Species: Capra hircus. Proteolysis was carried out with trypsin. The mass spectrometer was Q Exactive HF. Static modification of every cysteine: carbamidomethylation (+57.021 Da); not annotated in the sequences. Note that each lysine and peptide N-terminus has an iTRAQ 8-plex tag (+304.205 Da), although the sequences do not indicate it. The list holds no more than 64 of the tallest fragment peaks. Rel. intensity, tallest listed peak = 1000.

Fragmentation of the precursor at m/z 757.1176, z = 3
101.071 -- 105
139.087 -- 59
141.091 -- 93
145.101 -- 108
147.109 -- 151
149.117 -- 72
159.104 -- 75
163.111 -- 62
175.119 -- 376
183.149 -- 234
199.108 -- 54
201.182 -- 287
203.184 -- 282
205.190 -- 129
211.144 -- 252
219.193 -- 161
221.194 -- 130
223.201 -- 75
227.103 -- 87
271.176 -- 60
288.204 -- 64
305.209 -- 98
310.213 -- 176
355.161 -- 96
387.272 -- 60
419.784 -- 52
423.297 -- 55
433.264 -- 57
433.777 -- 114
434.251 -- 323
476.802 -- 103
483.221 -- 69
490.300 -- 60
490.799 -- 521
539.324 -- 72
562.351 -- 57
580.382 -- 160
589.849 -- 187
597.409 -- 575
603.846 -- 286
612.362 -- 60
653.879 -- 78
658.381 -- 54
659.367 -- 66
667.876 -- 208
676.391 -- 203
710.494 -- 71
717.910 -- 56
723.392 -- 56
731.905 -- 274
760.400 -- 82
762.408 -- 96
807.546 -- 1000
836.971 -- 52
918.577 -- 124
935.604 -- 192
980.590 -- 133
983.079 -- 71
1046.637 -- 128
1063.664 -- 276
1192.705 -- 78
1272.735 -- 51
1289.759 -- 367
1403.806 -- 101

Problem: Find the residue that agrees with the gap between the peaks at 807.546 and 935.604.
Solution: The gap comes to 128.058. The residue that fits is glutamine (Q), residue mass 128.059.

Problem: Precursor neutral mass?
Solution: The calculation (m/z − 1.00728) × 3 returns 2268.331 Da.

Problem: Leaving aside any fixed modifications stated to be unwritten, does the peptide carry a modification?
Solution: No, none to report.

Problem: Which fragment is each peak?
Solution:
* 101.071 = Imm-Q
* 175.119 = y(1)
* 183.149 = internal-PI-CO
* 199.108 = internal-PE-CO
* 211.144 = internal-PI
* 227.103 = internal-PE
* 271.176 = y(2)-NH3
* 288.204 = y(2)
* 310.213 = internal-PLV
* 355.161 = internal-PEQ
* 387.272 = y(3)
* 423.297 = internal-IPLV
* 433.777 = b(2)++
* 434.251 = b(1)
* 483.221 = internal-PEQQ
* 490.799 = b(3)++
* 539.324 = b(4)++
* 580.382 = y(5)-NH3
* 597.409 = y(5)
* 603.846 = b(5)++
* 659.367 = b(6)-NH3++
* 667.876 = b(6)++
* 710.494 = y(6)
* 723.392 = b(7)-NH3++
* 731.905 = b(7)++
* 807.546 = y(7)
* 836.971 = b(9)++
* 918.577 = y(8)-NH3
* 935.604 = y(8)
* 980.590 = b(3)
* 983.079 = b(12)-NH3++
* 1046.637 = y(9)-NH3
* 1063.664 = y(9)
* 1192.705 = y(10)
* 1272.735 = y(11)-NH3
* 1289.759 = y(11)
* 1403.806 = y(12)

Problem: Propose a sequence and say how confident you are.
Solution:
* EKNPEQQPIPLVLR	99%

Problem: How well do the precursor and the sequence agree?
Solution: The calculated m/z comes out at 757.1211, for an error of -4.6 ppm.

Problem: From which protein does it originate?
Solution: Rho GTPase activating protein 1 (A0A8C2S543), residues 251 to 264 (not unique: other genes encoding it, 3).

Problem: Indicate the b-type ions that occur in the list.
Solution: b1, b2, b3, b4, b5, b6, b7 and b9.